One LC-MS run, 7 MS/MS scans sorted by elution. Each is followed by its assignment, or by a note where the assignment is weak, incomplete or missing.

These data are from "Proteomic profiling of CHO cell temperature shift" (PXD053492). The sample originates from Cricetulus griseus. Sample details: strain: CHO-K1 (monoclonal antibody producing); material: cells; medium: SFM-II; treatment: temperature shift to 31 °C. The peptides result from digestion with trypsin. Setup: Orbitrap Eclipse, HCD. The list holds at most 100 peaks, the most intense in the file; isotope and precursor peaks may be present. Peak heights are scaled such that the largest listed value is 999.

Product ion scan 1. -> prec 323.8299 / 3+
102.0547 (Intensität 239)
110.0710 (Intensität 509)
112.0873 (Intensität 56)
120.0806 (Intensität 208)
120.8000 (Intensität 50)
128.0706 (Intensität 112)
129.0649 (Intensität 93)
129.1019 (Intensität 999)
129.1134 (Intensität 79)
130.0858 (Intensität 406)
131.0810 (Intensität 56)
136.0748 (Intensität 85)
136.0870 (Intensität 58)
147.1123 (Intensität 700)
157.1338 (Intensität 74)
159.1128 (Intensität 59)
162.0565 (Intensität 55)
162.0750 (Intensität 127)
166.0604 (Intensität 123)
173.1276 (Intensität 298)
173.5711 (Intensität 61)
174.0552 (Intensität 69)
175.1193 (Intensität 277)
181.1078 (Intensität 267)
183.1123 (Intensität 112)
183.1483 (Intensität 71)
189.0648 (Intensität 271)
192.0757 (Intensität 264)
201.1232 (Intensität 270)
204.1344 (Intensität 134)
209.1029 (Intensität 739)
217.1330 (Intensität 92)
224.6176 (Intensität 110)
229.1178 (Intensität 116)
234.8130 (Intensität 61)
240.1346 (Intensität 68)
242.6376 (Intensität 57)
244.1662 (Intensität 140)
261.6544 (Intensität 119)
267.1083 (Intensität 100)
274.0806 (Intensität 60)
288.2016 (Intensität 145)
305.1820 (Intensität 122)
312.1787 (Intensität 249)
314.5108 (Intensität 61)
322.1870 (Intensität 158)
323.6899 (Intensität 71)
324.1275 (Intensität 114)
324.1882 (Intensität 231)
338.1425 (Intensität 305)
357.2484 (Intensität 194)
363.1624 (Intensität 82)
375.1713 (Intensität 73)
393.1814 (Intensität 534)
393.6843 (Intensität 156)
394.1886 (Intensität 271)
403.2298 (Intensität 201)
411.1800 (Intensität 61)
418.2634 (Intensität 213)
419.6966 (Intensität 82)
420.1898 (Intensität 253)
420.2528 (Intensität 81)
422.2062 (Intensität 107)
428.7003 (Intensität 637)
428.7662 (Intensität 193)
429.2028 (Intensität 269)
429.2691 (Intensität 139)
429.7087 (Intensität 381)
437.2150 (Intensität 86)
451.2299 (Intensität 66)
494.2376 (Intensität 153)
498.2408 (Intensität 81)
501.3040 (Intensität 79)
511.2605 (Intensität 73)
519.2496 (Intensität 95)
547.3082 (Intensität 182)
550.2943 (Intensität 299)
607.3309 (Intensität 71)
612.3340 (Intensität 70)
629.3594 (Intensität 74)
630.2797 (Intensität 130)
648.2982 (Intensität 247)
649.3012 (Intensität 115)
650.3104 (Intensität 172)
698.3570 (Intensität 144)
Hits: not identified

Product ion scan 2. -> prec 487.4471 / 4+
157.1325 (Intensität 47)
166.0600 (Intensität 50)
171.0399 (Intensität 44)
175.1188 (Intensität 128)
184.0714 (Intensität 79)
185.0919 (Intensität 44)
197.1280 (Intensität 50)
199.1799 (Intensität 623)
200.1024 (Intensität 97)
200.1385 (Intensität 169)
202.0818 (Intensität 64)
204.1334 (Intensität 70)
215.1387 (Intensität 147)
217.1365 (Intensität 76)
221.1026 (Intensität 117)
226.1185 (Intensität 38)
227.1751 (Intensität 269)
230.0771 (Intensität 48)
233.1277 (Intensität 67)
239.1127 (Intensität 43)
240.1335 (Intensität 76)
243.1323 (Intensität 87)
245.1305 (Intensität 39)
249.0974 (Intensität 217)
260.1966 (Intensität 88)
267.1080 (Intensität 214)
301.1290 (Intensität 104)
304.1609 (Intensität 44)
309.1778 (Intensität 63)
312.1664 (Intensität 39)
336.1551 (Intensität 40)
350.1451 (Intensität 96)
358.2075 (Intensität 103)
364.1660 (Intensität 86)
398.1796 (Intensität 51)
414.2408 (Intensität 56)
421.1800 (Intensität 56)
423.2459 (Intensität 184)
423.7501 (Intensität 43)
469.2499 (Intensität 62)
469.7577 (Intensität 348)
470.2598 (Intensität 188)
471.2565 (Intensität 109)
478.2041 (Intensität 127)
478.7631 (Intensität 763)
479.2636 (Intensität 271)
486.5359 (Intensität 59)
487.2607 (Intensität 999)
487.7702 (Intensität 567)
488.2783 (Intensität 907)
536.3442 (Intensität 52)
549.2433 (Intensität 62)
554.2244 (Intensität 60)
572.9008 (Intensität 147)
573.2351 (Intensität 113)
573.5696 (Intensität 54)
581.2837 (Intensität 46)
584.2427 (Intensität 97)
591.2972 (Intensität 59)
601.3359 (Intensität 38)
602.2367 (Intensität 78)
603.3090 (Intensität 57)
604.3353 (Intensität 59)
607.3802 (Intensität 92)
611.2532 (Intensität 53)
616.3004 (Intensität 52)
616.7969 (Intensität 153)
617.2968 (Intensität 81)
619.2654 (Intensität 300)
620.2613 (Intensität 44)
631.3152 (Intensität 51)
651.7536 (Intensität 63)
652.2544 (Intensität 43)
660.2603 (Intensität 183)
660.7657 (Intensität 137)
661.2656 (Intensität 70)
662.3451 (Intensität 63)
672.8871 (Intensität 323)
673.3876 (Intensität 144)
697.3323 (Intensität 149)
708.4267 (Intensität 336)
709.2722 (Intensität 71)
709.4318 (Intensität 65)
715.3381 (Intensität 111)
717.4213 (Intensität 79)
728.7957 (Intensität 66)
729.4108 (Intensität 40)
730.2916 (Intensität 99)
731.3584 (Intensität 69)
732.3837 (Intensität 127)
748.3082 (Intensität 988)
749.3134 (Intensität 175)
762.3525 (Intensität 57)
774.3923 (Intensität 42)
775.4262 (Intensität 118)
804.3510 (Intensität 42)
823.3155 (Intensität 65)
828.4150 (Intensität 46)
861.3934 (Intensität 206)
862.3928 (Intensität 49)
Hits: no peptide assigned
Several fragments fit a peptide of similar m/z: NDPYHPDHFNC[Carbamidomethyl]ANC[Carbamidomethyl]GK (4+), giving 204.1334 y2 | 230.0771 b2 | 364.1660 y3 | 478.2041 y4 | 549.2433 y5 | 709.2722 y6 | 823.3155 y7

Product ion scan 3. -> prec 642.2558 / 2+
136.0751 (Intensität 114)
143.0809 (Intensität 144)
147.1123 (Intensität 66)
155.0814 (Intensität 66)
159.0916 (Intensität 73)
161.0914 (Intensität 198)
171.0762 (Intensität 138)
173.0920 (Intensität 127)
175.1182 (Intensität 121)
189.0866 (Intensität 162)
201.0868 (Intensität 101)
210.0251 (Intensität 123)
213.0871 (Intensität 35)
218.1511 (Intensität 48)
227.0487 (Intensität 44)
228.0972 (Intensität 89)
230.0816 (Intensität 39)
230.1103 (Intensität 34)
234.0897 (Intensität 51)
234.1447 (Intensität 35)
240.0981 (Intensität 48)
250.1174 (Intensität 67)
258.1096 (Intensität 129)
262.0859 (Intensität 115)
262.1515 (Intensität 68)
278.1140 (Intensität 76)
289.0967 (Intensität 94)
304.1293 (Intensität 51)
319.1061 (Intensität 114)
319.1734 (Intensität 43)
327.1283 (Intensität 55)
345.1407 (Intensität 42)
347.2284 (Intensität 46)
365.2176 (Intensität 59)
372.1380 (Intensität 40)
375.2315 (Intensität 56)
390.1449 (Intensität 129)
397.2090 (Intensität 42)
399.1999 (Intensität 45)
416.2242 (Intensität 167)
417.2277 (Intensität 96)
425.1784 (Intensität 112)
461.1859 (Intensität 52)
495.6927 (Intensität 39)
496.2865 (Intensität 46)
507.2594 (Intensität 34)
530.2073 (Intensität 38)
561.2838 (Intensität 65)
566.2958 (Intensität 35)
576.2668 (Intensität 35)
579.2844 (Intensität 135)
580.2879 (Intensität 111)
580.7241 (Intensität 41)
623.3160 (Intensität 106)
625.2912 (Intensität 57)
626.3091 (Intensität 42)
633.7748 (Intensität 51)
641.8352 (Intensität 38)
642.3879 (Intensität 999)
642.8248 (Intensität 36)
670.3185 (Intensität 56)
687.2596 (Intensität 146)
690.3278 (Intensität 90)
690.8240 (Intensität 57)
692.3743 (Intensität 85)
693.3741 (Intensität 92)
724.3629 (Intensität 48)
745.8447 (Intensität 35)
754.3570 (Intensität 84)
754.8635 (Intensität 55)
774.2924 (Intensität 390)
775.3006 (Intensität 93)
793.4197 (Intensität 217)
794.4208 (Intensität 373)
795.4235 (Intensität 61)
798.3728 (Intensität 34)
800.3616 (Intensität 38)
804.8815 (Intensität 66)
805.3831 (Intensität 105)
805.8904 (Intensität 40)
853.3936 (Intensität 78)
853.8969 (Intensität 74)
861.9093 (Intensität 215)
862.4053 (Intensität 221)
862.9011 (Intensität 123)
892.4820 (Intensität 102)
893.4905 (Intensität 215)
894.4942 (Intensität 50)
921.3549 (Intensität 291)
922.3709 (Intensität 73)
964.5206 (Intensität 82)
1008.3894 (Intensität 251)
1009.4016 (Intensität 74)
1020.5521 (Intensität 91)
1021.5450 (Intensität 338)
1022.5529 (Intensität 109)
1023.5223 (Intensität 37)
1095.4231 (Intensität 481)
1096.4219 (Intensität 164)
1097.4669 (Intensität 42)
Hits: no confident match
Several fragments fit a peptide of similar m/z: TC[Carbamidomethyl]GAVTLYPSGR (2+), giving 175.1182 y1 | 262.0859 b2 | 319.1061 b3 | 319.1734 y3 | 390.1449 b4 | 416.2242 y4 | 579.2844 y5 | 692.3743 y6 | 793.4197 y7 | 1020.5521 y10

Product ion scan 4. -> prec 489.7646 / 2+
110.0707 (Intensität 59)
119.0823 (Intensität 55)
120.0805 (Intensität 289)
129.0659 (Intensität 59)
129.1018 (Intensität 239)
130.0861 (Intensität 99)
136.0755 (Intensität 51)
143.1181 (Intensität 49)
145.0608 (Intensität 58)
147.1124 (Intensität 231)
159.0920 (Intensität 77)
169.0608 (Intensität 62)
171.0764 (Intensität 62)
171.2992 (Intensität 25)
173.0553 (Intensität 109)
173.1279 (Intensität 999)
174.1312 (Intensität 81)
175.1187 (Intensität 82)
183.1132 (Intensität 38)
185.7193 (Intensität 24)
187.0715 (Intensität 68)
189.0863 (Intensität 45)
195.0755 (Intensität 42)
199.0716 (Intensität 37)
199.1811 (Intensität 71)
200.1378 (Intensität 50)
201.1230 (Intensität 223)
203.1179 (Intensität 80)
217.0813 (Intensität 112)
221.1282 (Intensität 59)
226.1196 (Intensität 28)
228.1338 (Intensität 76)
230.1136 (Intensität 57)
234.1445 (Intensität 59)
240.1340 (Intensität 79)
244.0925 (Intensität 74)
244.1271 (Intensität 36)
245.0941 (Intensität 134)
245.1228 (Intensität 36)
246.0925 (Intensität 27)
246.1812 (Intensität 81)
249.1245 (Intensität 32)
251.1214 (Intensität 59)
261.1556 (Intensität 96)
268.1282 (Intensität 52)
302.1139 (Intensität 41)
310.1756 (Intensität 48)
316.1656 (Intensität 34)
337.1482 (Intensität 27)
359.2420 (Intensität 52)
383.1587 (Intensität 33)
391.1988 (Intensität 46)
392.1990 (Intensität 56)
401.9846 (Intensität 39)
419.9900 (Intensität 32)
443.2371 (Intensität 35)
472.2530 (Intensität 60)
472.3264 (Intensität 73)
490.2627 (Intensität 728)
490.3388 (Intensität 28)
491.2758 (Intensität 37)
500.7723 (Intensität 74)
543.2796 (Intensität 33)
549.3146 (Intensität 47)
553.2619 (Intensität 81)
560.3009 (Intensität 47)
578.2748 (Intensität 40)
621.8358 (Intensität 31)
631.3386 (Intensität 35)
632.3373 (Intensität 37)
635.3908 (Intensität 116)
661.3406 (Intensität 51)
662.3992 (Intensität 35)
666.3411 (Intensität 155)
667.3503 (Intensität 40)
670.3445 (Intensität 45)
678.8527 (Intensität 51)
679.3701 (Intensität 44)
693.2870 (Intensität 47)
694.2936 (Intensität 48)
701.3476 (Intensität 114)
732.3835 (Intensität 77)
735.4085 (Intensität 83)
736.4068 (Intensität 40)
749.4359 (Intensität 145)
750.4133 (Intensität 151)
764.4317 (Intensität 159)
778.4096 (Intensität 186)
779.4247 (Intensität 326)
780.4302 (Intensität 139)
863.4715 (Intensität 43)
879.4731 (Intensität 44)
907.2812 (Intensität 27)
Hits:
  SIFANVEAK 80%
  none of these 20%
Fragment assignments: 147.1124 y1 | 560.3009 y5 | 631.3386 y6 | 778.4096 y7 | 201.1230 b2 | 632.3373 b6 | 129.1018 y1-H2O | 130.0861 y1-NH3 | 200.1378 y2-H2O | 543.2796 y5-NH3 | 183.1132 b2-H2O | 173.1279 a2 | 120.0805 imm. F | 174.1312 a2 isotope

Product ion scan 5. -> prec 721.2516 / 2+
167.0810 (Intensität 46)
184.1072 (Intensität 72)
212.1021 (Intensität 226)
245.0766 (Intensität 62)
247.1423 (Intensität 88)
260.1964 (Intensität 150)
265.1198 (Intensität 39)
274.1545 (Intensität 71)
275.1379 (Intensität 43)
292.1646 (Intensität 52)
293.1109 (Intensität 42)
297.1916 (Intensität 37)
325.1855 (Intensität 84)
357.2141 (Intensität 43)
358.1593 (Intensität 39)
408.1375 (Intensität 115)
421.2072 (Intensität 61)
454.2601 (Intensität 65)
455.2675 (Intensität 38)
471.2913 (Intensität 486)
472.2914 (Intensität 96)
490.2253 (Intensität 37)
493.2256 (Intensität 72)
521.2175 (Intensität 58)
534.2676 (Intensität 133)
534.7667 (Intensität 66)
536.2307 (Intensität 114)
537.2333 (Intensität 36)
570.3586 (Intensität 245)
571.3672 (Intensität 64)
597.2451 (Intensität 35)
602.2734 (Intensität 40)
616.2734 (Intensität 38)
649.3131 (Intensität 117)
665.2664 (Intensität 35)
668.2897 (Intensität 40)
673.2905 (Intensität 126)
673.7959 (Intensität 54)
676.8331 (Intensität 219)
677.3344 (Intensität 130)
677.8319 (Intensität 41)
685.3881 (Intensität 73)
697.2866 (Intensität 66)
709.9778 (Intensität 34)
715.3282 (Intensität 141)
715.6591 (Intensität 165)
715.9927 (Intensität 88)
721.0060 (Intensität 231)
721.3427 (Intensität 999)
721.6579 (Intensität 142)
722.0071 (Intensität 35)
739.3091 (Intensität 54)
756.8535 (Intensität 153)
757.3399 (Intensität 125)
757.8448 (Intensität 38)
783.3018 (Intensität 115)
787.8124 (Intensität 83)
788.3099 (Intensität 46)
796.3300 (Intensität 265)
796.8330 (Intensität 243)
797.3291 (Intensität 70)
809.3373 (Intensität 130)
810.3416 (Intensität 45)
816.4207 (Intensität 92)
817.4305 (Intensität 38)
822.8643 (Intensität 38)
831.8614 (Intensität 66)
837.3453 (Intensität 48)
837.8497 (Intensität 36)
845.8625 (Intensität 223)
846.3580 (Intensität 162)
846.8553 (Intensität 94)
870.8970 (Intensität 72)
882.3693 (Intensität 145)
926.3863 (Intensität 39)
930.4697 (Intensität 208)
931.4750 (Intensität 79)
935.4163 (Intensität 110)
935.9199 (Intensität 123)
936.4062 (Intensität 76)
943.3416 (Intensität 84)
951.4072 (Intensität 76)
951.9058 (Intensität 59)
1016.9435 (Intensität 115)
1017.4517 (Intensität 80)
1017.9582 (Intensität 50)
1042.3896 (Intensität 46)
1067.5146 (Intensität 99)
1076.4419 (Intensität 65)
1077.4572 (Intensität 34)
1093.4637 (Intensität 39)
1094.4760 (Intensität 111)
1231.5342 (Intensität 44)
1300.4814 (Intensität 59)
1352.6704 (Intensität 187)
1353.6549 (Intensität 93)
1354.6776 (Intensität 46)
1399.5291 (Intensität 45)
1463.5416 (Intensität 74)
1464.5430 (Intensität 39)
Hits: unknown
Several fragments fit a peptide of similar m/z: KYEDIC[Carbamidomethyl]PSTHNMDVPNIK (3+), giving 260.1964 y2 | 292.1646 b2 | 421.2072 b3 | 471.2913 y4 | 570.3586 y5 | 685.3881 y6 | 930.4697 y8 | 1094.4760 b9 | 1231.5342 b10 | 1352.6704 y12

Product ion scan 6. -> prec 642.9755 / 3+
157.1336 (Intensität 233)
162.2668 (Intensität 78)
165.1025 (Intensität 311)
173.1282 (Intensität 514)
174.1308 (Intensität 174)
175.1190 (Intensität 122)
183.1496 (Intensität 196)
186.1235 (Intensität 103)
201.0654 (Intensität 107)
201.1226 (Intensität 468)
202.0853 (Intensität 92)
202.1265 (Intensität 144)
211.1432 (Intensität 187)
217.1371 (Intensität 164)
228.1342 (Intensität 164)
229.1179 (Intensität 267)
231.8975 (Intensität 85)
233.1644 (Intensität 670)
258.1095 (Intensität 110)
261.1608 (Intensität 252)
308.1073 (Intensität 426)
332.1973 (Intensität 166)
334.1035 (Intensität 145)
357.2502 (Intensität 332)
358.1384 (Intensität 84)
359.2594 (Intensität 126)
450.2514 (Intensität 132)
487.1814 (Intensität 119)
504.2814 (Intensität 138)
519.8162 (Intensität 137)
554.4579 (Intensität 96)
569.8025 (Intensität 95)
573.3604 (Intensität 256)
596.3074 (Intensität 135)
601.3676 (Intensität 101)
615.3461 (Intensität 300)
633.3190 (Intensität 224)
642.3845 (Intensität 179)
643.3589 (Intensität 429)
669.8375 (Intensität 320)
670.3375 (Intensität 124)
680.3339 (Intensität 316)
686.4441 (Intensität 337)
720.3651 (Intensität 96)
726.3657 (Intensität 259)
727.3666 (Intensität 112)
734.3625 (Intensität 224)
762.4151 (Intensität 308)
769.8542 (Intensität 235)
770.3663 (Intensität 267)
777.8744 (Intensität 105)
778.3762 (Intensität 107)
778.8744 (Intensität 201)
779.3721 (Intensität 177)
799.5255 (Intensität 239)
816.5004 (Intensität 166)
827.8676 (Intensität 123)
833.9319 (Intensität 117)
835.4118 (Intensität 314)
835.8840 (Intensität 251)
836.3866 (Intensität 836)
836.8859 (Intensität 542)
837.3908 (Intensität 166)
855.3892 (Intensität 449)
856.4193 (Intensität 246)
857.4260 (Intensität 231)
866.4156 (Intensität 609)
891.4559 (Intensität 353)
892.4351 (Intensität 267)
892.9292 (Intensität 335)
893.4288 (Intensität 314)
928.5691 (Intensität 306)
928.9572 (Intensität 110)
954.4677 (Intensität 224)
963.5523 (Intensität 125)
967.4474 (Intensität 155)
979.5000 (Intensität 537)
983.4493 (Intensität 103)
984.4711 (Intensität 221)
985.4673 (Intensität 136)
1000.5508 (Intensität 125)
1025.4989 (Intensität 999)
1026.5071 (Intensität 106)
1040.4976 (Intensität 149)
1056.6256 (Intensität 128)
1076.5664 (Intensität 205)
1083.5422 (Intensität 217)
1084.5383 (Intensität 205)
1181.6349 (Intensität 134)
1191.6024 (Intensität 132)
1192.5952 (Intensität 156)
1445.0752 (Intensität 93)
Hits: no reliable match

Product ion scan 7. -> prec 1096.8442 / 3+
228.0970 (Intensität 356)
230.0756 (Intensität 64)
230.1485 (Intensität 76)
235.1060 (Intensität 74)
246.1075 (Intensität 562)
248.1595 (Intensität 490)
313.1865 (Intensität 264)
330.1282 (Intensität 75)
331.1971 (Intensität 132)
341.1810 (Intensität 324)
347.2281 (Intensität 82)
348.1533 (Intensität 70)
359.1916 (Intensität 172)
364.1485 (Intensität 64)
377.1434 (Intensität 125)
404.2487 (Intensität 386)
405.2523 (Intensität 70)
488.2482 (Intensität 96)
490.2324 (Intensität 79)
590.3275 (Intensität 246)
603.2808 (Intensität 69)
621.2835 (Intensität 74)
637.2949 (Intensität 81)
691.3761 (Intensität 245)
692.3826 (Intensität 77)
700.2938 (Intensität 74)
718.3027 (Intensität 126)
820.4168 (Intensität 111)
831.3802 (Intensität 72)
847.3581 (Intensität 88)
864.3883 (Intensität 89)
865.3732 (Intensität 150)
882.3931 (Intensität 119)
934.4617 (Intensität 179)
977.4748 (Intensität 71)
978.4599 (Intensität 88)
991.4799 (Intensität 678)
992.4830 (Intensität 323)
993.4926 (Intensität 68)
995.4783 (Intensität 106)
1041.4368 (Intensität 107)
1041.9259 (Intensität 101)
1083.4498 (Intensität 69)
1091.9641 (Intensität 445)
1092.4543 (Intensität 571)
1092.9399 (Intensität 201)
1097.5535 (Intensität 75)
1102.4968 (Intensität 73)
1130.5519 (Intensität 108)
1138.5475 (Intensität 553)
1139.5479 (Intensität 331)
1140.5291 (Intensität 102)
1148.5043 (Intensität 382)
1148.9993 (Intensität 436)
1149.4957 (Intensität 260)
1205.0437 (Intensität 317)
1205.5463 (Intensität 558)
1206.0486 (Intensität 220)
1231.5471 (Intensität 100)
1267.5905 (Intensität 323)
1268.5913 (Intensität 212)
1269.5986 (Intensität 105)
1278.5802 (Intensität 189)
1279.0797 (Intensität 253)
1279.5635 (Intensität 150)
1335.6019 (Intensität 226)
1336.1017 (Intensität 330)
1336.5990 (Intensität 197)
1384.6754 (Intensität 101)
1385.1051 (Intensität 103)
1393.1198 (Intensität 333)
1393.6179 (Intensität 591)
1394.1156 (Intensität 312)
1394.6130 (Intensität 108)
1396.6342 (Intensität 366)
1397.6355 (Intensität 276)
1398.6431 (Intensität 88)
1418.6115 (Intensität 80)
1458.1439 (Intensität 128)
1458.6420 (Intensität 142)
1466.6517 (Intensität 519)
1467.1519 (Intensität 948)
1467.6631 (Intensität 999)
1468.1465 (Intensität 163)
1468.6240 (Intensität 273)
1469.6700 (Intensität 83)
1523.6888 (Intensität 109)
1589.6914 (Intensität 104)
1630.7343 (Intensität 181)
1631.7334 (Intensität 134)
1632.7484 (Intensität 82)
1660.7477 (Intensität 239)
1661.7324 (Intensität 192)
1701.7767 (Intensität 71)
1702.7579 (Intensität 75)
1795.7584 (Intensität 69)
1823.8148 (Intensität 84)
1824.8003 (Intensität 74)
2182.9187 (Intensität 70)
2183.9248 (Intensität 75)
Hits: none found